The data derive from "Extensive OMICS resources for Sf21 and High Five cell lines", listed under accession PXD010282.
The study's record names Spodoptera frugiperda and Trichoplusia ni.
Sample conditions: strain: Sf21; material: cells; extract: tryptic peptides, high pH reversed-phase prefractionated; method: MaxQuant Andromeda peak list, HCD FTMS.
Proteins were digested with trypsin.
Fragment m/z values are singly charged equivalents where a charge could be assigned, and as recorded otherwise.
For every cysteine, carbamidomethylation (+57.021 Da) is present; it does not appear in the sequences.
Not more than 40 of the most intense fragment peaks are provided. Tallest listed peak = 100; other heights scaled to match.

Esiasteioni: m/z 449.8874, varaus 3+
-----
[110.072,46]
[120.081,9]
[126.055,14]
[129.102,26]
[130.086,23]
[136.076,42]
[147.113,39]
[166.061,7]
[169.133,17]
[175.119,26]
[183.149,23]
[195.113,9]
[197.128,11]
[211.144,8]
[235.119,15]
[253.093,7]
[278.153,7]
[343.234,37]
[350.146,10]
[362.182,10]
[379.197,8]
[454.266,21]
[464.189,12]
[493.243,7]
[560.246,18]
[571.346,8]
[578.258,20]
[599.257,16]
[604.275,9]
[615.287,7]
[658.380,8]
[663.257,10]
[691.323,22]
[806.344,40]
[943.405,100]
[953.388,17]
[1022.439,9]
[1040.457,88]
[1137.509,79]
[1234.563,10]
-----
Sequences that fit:
1. LPPPHDNCLER (prob. 0.99)
PTMs: only the fixed ones
Precursor mass error: +0.2 ppm
Backbone bonds with an ion: 7 of 10
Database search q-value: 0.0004
Protein: SFRICE_008764 (SFRICE_008764, A0A2H1X0D5)
Location: 356-366
Organism: Spodoptera frugiperda
Neutral mass: 1346.640 Da
Order taken from the database: N7-E10
Fragment matches:
imm. H 110.072
y1 175.119
a2 183.149
internal PP 195.113
b2 211.144
internal PH 235.119
internal HD 253.093
internal PHD 350.146
internal PHDN 464.189
y4-NH3 560.246
y5 691.323
y6 806.344
y7 943.405
y8-H2O 1022.439
y8 1040.457
y9 1137.509
y10 1234.563